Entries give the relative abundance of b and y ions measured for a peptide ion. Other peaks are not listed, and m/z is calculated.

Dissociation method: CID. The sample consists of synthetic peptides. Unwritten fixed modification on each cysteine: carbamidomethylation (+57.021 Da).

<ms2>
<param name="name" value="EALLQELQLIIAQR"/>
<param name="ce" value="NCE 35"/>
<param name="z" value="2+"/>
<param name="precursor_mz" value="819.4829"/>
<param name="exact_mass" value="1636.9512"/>
<mz>303.178 314.171 374.215 427.255 487.299 555.314 600.383 606.359 662.901 684.356 713.467 719.443 797.440 841.525 925.499 954.609 1038.583 1083.652 1151.667 1211.711 1264.751 1324.795 1335.788 1463.847</mz>
<rel>10 4 62 3 100 4 38 2 7 14 23 3 18 24 14 22 33 28 70 23 57 5 12 6</rel>
<label>"y2" "b3" "y3" "b4" "y4" "b5" "y5" "y10++" "y11++" "b6" "y6" "y12++" "b7" "y7" "b8" "y8" "b9" "y9" "b10" "y10" "b11" "y11" "b12" "b13"</label>
</ms2>

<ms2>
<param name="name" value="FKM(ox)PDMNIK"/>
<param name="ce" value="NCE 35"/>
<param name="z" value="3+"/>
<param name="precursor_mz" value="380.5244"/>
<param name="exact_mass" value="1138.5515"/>
<mz>147.113 212.107 253.144 260.197 260.633 276.171 310.657 318.147 359.184 374.240 383.667 423.206 432.701 440.688 496.749 497.230 505.280 520.259 620.307 635.286 717.360 864.395 880.369</mz>
<rel>6 2 2 3 1 6 3 52 75 68 3 6 9 4 100 36 45 1 3 2 2 1 2</rel>
<label>"y1" "b3++" "y4++" "y2" "b4++" "b2" "y5++" "b5++" "y6++" "y3" "b6++" "b3" "y7++" "b7++" "y8++" "b8++" "y4" "b4" "y5" "b5" "y6" "y7" "b7"</label>
</ms2>

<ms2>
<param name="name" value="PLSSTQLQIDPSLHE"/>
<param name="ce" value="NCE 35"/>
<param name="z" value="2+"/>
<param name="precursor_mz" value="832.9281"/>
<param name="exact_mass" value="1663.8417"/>
<mz>285.119 298.176 385.208 398.203 485.235 486.256 582.288 590.304 614.314 640.828 684.344 697.315 727.398 759.402 784.402 810.399 855.457 938.458 968.541 1051.542 1083.568 1179.600 1180.621 1267.653 1280.648 1367.680 1380.737 1454.712</mz>
<rel>9 3 1 3 2 1 100 1 8 2 2 41 16 18 7 23 13 23 30 25 88 8 4 1 5 6 7 12</rel>
<label>"y2" "b3" "b4" "y3" "y4" "b5" "y5" "y10++" "b6" "y11++" "y12++" "y6" "b7" "b14++" "y14++" "y7" "b8" "y8" "b9" "y9" "b10" "y10" "b11" "b12" "y11" "y12" "b13" "y13"</label>
</ms2>

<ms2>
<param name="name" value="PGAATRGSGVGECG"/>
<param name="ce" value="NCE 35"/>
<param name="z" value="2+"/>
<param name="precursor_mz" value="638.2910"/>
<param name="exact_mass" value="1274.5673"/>
<mz>226.119 236.070 297.156 365.113 398.203 422.134 490.217 521.202 525.735 554.305 561.254 578.224 589.765 600.775 611.326 665.256 698.358 722.277 755.379 854.448 878.378 911.469 979.426 1040.512 1050.463 1121.500</mz>
<rel>3 40 2 4 2 23 1 20 2 19 4 18 8 64 12 3 27 11 14 100 9 16 18 59 11 4</rel>
<label>"b3" "y2" "b4" "y3" "b5" "y4" "y10++" "y5" "y11++" "b6" "y12++" "y6" "y13++" "b13++" "b7" "y7" "b8" "y8" "b9" "b10" "y9" "b11" "y10" "b12" "y11" "y12"</label>
</ms2>

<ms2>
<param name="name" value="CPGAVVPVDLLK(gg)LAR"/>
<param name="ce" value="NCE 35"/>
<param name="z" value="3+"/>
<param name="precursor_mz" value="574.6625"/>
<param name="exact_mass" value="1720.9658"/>
<mz>175.119 246.156 258.091 301.193 315.112 357.735 359.240 386.149 414.277 471.790 485.218 521.324 584.286 601.378 619.385 668.919 681.339 682.374 704.438 714.462 732.948 738.916 774.434 780.407 781.475 827.546 895.434 942.573 1008.518 1041.641 1121.602 1138.694</mz>
<rel>16 43 6 7 17 24 58 9 37 19 23 14 77 100 24 13 8 14 10 49 25 11 14 24 18 14 44 28 29 4 19 9</rel>
<label>"y1" "y2" "b2" "y4++" "b3" "y5++" "y3" "b4" "y6++" "y7++" "b5" "y8++" "b6" "y4" "y10++" "y11++" "b7" "b12++" "y12++" "y5" "y13++" "b13++" "b14++" "b8" "y14++" "y6" "b9" "y7" "b10" "y8" "b11" "y9"</label>
</ms2>

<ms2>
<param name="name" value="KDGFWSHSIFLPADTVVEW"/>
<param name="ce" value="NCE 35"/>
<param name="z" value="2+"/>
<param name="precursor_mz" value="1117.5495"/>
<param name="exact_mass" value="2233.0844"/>
<mz>433.208 532.277 633.324 634.298 708.359 721.330 743.878 800.904 801.391 851.915 858.389 893.944 901.449 916.441 945.421 950.983 967.478 995.989 1015.505 1029.525 1053.502 1058.505 1176.594 1205.574 1289.678 1318.658 1376.710 1415.711 1486.748 1513.769 1600.801 1601.775 1702.822 1786.880 1801.891 1900.959 1990.970</mz>
<rel>1 2 2 3 1 3 1 2 4 9 9 2 34 51 6 56 1 2 53 15 2 21 3 23 2 100 2 2 6 2 3 12 2 2 5 3 2</rel>
<label>"y3" "y4" "y5" "b5" "b12++" "b6" "b13++" "y14++" "b14++" "b15++" "b7" "y15++" "b16++" "y8" "b8" "b17++" "y16++" "y17++" "b18++" "y9" "y18++" "b9" "y10" "b10" "y11" "b11" "y12" "b12" "b13" "y13" "y14" "b14" "b15" "y15" "b16" "b17" "y17"</label>
</ms2>

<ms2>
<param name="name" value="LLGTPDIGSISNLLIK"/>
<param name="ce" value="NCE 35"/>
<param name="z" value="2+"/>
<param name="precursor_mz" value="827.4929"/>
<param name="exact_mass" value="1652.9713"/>
<mz>260.197 284.197 373.281 385.245 486.365 597.324 600.408 635.374 685.898 687.440 710.408 714.409 767.430 770.951 800.524 887.556 944.578 967.546 1054.578 1057.662 1168.621 1172.688 1269.741 1281.705 1370.789 1394.789 1427.810 1507.873</mz>
<rel>3 1 4 12 2 3 5 37 5 13 7 12 2 4 8 7 42 2 2 8 3 3 100 5 1 4 7 4</rel>
<label>"y2" "b3" "y3" "b4" "y4" "b6" "y5" "y12++" "y13++" "y6" "b7" "y14++" "b8" "y15++" "y7" "y8" "y9" "b10" "b11" "y10" "b12" "y11" "y12" "b13" "y13" "b14" "y14" "b15"</label>
</ms2>